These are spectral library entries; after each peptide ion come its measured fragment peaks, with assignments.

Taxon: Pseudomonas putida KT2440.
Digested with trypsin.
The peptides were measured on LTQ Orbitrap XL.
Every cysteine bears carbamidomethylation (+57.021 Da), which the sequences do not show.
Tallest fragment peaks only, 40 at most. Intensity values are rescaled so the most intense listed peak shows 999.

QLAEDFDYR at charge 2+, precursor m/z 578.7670
338.181=999 y2
86.097=962 immonium L/I
199.180=494
915.385=440 y7
214.154=333 a2
715.303=302 y5
1170.648=281
196.144=258
569.760=243 prec-H2O^2
197.129=237
844.344=192 y6
753.903=184
201.086=179 int. AE
337.161=176
110.071=166
646.387=142
600.275=137 y4
476.284=130
801.339=127 b7-H2O
224.138=87 b2-H2O
575.349=87
227.174=83
175.118=83 y1
810.444=70
363.201=33
How sure: near certain, 99%